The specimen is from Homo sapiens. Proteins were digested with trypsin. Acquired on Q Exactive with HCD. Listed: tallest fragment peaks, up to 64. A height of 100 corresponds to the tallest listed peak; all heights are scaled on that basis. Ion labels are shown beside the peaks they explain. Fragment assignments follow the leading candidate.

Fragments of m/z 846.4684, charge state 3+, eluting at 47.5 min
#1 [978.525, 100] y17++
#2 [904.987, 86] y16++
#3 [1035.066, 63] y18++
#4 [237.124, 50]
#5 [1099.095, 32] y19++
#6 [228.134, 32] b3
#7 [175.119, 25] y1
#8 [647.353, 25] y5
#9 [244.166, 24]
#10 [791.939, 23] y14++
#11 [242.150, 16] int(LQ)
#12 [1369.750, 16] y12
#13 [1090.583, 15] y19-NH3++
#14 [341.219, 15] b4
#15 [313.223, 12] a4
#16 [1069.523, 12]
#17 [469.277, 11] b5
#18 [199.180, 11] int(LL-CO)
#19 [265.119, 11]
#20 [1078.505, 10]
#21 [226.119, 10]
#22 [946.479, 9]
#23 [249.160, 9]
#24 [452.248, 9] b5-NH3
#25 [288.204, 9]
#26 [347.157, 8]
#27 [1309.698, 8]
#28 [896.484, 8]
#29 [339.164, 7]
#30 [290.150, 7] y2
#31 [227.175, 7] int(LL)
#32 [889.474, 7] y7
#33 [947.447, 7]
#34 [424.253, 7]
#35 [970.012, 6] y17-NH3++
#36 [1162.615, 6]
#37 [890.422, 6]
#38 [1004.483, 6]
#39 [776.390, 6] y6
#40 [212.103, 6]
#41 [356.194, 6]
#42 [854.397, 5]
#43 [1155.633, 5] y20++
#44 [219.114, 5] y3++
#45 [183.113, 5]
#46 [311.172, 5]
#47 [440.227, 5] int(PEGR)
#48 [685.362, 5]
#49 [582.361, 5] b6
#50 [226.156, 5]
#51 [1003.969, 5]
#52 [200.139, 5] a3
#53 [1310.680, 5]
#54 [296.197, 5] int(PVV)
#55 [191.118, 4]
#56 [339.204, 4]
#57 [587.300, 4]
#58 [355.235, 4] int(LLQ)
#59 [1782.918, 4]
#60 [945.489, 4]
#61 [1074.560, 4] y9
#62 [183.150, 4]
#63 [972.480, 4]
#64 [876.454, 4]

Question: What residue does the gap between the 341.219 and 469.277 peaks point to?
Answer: That is a gap of 128.058, so it matches glutamine (Q) (residue mass 128.059).

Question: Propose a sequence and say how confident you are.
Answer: {"GGLLQIFPEGRPVVANIEPLFDR": 0.99}